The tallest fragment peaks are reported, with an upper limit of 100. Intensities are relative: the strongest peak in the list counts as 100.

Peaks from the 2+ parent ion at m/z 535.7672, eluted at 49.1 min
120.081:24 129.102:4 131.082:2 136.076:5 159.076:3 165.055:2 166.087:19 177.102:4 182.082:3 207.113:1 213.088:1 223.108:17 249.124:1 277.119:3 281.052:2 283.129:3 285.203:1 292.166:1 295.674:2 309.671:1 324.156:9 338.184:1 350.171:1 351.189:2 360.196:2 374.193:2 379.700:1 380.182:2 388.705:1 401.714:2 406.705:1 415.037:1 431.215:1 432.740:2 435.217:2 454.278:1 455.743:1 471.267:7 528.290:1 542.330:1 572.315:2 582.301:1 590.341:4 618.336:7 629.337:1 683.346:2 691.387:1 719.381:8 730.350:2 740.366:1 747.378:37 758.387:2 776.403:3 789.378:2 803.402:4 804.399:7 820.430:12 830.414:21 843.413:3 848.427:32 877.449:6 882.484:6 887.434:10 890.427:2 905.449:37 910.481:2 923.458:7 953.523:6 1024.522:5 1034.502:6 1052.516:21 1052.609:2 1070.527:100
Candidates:
- RKGEFETGF	99%
Monoisotopic mass: 1069.5193 Da
Precursor error: +0.5 ppm
Share of listed intensity explained: 72%
Precursor neutral mass: 1069.520 Da
Order not fixed by the main ion series: R1-K2, G3-E4
Assignments:
ion	m/z
F immonium	120.081
internal TG-CO	131.082
internal TG	159.076
y1	166.087
y2	223.108
internal EF-CO	249.124
internal EF	277.119
b2	285.203
b5++	309.671
y3	324.156
b6++	374.193
b4	471.267
a5	590.341
b5	618.336
a6	719.381
b6-NH3	730.350
b6	747.378
a7	820.430
b7-H2O	830.414
b7	848.427
a8	877.449
b8-H2O	887.434
b8	905.449
parent	1070.527

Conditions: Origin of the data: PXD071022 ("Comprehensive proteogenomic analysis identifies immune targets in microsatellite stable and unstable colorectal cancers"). This sample is of Homo sapiens origin. Recorded for this sample: material: primary tumor tissue (colon); clinical group: colorectal adenocarcinoma; extract: HLA class I peptides (W6/32 immunoprecipitation). No protease step here; the peptides were measured undigested. The instrument in this experiment was Orbitrap Ascend.